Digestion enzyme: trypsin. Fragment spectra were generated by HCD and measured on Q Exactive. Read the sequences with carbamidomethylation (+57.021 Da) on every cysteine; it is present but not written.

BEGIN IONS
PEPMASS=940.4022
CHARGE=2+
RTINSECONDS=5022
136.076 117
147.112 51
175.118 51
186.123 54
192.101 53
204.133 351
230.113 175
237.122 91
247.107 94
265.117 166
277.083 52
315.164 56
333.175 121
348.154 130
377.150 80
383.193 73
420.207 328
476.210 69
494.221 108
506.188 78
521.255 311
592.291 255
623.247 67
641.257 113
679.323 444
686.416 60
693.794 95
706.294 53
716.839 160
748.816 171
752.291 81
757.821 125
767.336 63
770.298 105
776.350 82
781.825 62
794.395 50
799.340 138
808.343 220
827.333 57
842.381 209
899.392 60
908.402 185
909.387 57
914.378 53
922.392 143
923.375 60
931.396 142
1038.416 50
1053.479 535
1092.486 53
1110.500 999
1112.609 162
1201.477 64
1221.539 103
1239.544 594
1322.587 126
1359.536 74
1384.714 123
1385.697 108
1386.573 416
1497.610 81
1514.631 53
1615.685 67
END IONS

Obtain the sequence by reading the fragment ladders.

With a charge of 2+, the precursor at m/z 940.4022 amounts to 1878.790 Da as a neutral molecule.

y ions read from the C-terminal end; the starting point is water plus a proton (19.018):
y1 147.112: +128.094 = K
y2 204.133: +57.021 = G
y3 333.175: +129.042 = E
y4 420.207: +87.032 = S
y5 521.255: +101.048 = T
y6 592.291: +71.036 = A
y7 679.323: +87.032 = S
y8 842.381: +163.058 = Y
y10 1053.479: +211.098 = maybe N + P; order not shown
y11 1110.500: +57.021 = G
y12 1239.544: +129.044 = E
y13 1386.573: +147.029 = M(+15.99)
y14 1514.631: +128.058 = Q
y15 1615.685: +101.054 = T
What is left from the last y ion to MH+: 264.11 = maybe T + Y; order not shown

b series from the N-terminal end, starting value H+ (1.007):
b2 265.117: +264.110 = maybe T + Y; order not shown
b4 494.221: +229.104 = maybe Q + T; order not shown
b5 641.257: +147.036 = M(+15.99)
b6 770.298: +129.041 = E
b? 1038.416: +268.118 = maybe H + M; order not shown
b? 1201.477: +163.061 = Y
b? 1359.536: +158.059 = maybe A + S, or G + T; order not shown

Together the steps give (264.110 Da)TQM[Oxidation]EG(211.098 Da)YSATSEGK, with each open stretch written as its mass.

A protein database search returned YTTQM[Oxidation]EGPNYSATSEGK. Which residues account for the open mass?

Gap 264.110 -> YT (264.111)
Gap 211.098 -> PN (211.096)
Whole peptide: calculated 1878.794 Da, measured 1878.790.

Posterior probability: 0.99
Ion assignments:
ion	m/z
immonium Y	136.076
y1	147.112
y2-H2O	186.123
y2	204.133
int. TQ	230.113
a2	237.122
b2-H2O	247.107
b2	265.117
int. M[Oxidation]E	277.083
y3-H2O	315.164
y3	333.175
b3-H2O	348.154
int. TQM[Oxidation]	377.150
y4	420.207
b4-H2O	476.210
b4	494.221
int. TQM[Oxidation]E	506.188
y5	521.255
y6	592.291
b5-H2O	623.247
b5	641.257
y7	679.323
y13++	693.794
y14-H2O++	748.816
b6-H2O	752.291
y14++	757.821
b6	770.298
y15-CH4SO++	776.350
y15-H2O++	799.340
y15++	808.343
y8	842.381
p-CH4SO++	908.402
p-H2O++	931.396
b9	1038.416
y10	1053.479
y11-H2O	1092.486
y11	1110.500
b10	1201.477
y12-H2O	1221.539
y12	1239.544
y13-CH4SO	1322.587
b12	1359.536
y13	1386.573
y14-NH3	1497.610
y14	1514.631
y15	1615.685